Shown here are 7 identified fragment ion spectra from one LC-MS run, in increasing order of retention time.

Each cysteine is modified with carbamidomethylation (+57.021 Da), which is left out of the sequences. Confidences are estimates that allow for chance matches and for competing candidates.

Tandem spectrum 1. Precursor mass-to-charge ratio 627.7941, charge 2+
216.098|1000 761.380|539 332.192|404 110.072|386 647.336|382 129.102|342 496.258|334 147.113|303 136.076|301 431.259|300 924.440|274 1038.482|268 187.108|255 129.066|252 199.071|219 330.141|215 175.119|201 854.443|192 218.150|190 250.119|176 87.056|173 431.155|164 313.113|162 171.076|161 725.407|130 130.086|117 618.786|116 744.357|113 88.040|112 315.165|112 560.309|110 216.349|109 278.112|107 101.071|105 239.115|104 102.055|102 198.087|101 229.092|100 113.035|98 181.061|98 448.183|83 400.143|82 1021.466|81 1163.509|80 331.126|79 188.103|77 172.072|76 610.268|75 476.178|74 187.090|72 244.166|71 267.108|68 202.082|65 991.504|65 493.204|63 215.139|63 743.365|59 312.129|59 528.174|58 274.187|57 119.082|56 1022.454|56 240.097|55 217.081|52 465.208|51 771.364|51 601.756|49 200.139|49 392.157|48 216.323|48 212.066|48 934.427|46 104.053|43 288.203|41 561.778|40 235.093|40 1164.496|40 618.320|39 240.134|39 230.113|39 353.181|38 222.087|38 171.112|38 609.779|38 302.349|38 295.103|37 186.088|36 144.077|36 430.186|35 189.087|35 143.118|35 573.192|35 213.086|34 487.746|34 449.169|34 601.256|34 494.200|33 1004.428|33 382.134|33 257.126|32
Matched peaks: y1 +K 147.11, y2 +A 218.15, y3 +N 332.19, y4 +V 431.26, y5 +E 560.31, y6 +S 647.34, y7 +N 761.38, y8 +Y 924.44, y9 +N 1038.48, b2 +TN 216.10, b3 +N 330.14, b4 +Y 493.20, y1-H2O 129.10, y1-NH3 130.09, y2-H2O 200.14, y3-NH3 315.17, y7-H2O 743.37, y7-NH3 744.36, y9-NH3 1021.47, b2-H2O 198.09, b2-NH3 199.07, b3-H2O 312.13, b3-NH3 313.11, b4-NH3 476.18, a2 188.10, a4 465.21, NA internal 186.09, SE-CO internal 189.09, NS internal 202.08, SE internal 217.08, NN internal 229.09, NY-CO internal 250.12, NY internal 278.11, NSE internal 331.13, NNY internal 392.16, imm(N) 87.06, imm(E) 102.06, imm(Y) 136.08
Top hit: TNNYNSEVNAK via the M+1 peak
Chance of being right: 0.99
Calculated monoisotopic mass: 1252.5684 Da
Stretches of unproven order: T1-N2

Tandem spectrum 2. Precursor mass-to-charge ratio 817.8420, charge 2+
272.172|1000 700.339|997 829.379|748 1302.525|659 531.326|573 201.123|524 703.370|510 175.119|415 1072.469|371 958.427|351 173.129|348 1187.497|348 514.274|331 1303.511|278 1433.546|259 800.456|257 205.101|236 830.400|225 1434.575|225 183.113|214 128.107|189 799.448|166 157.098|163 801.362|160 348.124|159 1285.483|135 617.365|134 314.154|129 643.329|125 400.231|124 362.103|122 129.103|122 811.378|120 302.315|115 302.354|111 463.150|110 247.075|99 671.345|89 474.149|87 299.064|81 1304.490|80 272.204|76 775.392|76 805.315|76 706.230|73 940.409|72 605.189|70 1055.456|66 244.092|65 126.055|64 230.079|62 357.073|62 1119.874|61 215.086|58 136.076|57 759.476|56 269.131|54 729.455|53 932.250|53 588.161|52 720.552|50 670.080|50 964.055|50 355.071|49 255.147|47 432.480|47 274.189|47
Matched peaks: y1 +R 175.12, y2 +P 272.17, y3 +Q 400.23, y4 +N 514.27, y6 +GE 700.34, y7 +E 829.38, y8 +E 958.43, y9 +N 1072.47, y10 +D 1187.50, y11 +D 1302.53, y12 +M 1433.55, b2 +VT 201.12, b7 805.32, y2-NH3 255.15, y7-H2O 811.38, y8-H2O 940.41, y9-NH3 1055.46, y11-NH3 1285.48, b2-H2O 183.11, b3-H2O 314.15, a2 173.13, DN internal 230.08, NE internal 244.09, MD internal 247.08, TMD internal 348.12, MDD internal 362.10, TMDD internal 463.15, DDNE internal 474.15
Top hit: VTMDDNEEGENQPR via the M+1 peak
Chance of being right: 0.99
Calculated monoisotopic mass: 1632.6686 Da
Stretches of unproven order: V1-T2, G9-E10

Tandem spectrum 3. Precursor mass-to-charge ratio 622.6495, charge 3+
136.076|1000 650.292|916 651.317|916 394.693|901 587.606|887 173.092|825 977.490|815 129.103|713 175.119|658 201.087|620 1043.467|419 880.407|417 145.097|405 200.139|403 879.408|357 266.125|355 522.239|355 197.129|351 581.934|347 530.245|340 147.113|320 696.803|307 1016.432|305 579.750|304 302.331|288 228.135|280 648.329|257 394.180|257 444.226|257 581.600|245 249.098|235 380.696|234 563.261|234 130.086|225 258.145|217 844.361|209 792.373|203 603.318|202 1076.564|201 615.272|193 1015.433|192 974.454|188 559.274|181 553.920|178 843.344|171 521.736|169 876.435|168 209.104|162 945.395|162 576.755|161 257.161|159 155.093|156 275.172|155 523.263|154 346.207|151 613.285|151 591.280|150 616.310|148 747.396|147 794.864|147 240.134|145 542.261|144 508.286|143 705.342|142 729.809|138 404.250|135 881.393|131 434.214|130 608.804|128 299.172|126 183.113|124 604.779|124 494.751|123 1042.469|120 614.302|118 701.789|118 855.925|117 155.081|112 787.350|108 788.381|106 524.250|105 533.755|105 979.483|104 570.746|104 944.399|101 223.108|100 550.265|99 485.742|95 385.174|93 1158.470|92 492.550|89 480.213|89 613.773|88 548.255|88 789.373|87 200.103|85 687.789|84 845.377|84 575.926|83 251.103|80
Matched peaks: y1 +K 147.11, y2 +Q 275.17, y3 +A 346.21, y6 +SSQ 648.33, y7 +V 747.40, y8 +E 876.44, y9 +T 977.49, y10 +V 1076.56, b2 +HQ 266.13, b5 +SVA 523.26, b6 +Q 651.32, b7 +H 788.38, b7(2+) 394.69, b8(2+) +V 444.23, b9(2+) +T 494.75, b10(2+) +E 559.27, b11(2+) +V 608.80, y1-H2O 129.10, y1-NH3 130.09, y2-H2O 257.16, y2-NH3 258.15, b2-NH3 249.10, b4-H2O 434.21, b9-H2O(2+) 485.74, b10-H2O(2+) 550.27, precursor-NH3(3+) 616.31, VAQ internal 299.17
Top hit: HQSVAQHVTEVSSQAQK via the M+2 peak
Chance of being right: 0.99
Calculated monoisotopic mass: 1862.9235 Da
Stretches of unproven order: H1-Q2, S3-A5, S12-Q14

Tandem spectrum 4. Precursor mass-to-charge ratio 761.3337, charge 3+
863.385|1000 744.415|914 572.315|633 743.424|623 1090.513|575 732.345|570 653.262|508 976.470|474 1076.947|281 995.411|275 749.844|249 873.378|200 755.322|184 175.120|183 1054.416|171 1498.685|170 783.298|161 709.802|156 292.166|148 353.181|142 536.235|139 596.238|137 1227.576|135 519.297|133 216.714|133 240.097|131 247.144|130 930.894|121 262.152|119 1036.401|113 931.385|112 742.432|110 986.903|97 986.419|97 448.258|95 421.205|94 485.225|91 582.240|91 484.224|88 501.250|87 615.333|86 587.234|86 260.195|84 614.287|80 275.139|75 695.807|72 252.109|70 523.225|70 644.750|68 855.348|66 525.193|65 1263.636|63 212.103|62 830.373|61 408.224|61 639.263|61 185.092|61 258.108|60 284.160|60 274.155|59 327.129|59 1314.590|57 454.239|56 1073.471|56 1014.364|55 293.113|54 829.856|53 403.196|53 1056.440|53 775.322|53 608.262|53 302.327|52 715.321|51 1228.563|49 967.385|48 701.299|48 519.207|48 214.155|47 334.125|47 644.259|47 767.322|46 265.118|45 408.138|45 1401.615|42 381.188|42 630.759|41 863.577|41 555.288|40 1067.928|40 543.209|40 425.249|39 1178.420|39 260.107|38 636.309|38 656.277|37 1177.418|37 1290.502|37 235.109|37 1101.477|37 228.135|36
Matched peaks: y1 +R 175.12, y2 +S 262.15, y5 +PNV 572.32, y6 +C 732.35, y7 +M 863.39, y8 +I 976.47, y9 +N 1090.51, y10 +H 1227.58, y10(2+) 614.29, y11 +S 1314.59, y13 +PS 1498.69, y13(2+) 749.84, y14(2+) +C 829.86, y15(2+) +S 873.38, y16(2+) +D 930.89, y17(2+) +E 995.41, y18(2+) +Y 1076.95, b2 +KY 292.17, b3 +E 421.21, b4 +D 536.24, b6 +SC 783.30, b8 +PS 967.39, b9 +S 1054.42, b10(2+) +H 596.24, b11(2+) +N 653.26, b12(2+) +I 709.80, b13(2+) +M 775.32, b14(2+) +C 855.35, y5-NH3 555.29, y6-NH3 715.32, y17-H2O(2+) 986.42, y17-NH3(2+) 986.90, y18-H2O(2+) 1067.93, b2-H2O 274.16, b2-NH3 275.14, b3-H2O 403.20, b4-NH3 519.21, b4-NH3(2+) 260.11, b9-H2O 1036.40, b10-H2O(2+) 587.23, b11-H2O(2+) 644.26, b11-NH3(2+) 644.75, b12-NH3(2+) 701.30, precursor-NH3(3+) 755.32, PS internal 185.09, PN internal 212.10, NI internal 228.14, HN internal 252.11, YE-CO internal 265.12, YE internal 293.11, YED internal 408.14, PSSHN internal 523.23, PSSHNI internal 636.31
Top hit: KYEDSCPSSHNIMCPNVSR via the M+1 peak
Chance of being right: 0.99
Calculated monoisotopic mass: 2279.9722 Da
Stretches of unproven order: P7-S8, P15-V17

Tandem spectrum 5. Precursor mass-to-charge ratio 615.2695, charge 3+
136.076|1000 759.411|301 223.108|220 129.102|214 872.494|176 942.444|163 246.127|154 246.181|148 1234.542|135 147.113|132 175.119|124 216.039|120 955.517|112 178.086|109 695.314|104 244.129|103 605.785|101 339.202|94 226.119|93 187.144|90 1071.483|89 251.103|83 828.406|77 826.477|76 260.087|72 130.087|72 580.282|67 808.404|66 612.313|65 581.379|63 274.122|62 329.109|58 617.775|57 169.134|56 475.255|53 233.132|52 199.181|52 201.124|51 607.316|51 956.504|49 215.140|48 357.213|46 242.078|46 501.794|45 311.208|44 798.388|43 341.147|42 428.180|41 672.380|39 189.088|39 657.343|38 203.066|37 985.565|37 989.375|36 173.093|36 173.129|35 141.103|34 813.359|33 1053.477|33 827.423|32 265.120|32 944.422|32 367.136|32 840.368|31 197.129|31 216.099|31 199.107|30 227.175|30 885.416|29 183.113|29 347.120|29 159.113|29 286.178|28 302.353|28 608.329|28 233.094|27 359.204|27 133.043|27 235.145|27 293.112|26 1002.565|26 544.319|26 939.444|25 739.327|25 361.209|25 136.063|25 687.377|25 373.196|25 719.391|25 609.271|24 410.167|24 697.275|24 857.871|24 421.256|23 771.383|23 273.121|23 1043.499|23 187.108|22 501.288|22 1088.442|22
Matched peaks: y1 +K 147.11, y2 +V 246.18, y3 +D 361.21, y4 +N 475.26, y5 +H 612.31, y6 +W 798.39, y7 +S 885.42, y8 +G 942.44, y9 +E 1071.48, y10 +Y 1234.54, y10(2+) 617.78, y13(2+) +GSV 739.33, y15(2+) +SD 840.37, b2 +YS 251.10, y1-H2O 129.10, y1-NH3 130.09, y9-H2O 1053.48, b2-H2O 233.09, a2 223.11, GSV-H2O internal 226.12, SDG-H2O internal 242.08, GSV internal 244.13, SDG internal 260.09, SDGS internal 347.12, HND internal 367.14, imm(Y) 136.08
Top hit: YSDGSVYEGSWHNDVK via the M+1 peak
Chance of being right: 0.99
Calculated monoisotopic mass: 1841.7857 Da
Stretches of unproven order: G4-V6

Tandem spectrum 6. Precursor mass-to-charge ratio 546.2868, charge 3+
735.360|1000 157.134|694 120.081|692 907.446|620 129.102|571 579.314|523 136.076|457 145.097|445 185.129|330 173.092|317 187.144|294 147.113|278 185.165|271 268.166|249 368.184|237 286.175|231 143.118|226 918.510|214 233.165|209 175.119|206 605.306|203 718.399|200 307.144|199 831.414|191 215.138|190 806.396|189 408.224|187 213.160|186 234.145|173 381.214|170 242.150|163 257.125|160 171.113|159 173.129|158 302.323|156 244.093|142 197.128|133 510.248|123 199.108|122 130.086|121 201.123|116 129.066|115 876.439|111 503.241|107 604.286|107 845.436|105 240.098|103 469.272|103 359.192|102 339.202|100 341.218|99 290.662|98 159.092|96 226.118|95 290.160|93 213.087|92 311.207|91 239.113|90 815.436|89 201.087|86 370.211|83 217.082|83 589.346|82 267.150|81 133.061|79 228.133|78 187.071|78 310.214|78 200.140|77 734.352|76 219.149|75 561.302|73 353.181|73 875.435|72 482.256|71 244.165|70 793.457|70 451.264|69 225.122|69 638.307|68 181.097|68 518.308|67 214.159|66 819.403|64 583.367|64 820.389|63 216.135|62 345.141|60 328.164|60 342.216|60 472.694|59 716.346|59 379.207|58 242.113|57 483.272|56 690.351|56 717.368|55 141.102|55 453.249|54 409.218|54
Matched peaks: y1 +K 147.11, y2 +S 234.15, y3 +F 381.21, y4 +T 482.26, y5 +P 579.31, y5(2+) 290.16, b2 +VL 213.16, b3 +Q 341.22, b4 +Q 469.27, y1-H2O 129.10, y1-NH3 130.09, y2-H2O 216.14, y5-H2O 561.30, y6-H2O 690.35, y11-H2O(2+) 638.31, b4-H2O 451.26, a2 185.17, imm(F) 120.08, y5(2+)+i 290.66
Top hit: VLQQLTDQEPTFSK via the M+3 peak
Chance of being right: 0.95
Calculated monoisotopic mass: 1632.8359 Da
Stretches of unproven order: V1-L2, L5-E9

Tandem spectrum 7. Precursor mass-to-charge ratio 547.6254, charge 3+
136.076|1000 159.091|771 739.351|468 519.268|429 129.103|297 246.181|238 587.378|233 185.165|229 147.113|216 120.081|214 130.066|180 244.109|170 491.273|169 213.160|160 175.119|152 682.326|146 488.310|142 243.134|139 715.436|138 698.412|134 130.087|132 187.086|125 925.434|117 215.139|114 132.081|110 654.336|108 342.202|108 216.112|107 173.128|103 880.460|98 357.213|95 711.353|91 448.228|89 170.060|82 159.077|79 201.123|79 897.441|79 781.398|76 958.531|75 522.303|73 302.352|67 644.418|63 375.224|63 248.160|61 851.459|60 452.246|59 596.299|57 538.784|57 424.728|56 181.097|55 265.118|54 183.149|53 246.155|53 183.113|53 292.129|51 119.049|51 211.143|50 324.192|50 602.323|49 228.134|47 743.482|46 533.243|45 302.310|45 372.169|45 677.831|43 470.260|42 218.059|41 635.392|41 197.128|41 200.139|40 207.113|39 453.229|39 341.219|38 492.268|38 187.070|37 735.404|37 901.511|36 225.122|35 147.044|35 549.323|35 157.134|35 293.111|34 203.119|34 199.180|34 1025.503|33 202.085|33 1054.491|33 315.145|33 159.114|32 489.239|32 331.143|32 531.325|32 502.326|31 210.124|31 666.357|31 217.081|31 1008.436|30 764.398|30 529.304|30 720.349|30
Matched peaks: y1 +K 147.11, y2 +V 246.18, y3 +E 375.22, y4 +L 488.31, y5 +V 587.38, y6 +Q 715.44, y7 +W 901.51, y8 +G 958.53, b3 +RYQ 448.23, b4 +A 519.27, b5 +Y 682.33, b6 +G 739.35, b7 +W 925.43, y1-H2O 129.10, y1-NH3 130.09, y3-H2O 357.21, y6-NH3 698.41, a4 491.27, a5 654.34, a6 711.35, a7 897.44, VL-CO internal 185.17, QV-CO internal 200.14, VL internal 213.16, LE-CO internal 215.14, GW-CO internal 216.11, LE-H2O internal 225.12, QV internal 228.13, LE internal 243.13, GW internal 244.11, YQ internal 292.13, WQ internal 315.15, VLE-H2O internal 324.19, QVL internal 341.22, VLE internal 342.20, GWQ internal 372.17, QVLE internal 470.26, imm(Y) 136.08, imm(W) 159.09
Top hit: RYQAYGWQVLEVK via the M+1 peak
Chance of being right: 0.99
Calculated monoisotopic mass: 1638.8518 Da
Stretches of unproven order: R1-Q3

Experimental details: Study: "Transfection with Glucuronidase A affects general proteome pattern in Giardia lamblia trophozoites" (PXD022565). The sample comes from Giardia duodenalis assemblage B. Recorded for this sample: strain: WBC6; material: trophozoites; genotype: wild type (untransfected); medium: modified TYI-S-33. Enzyme used for proteolysis: trypsin. Measured on Q Exactive HF (HCD).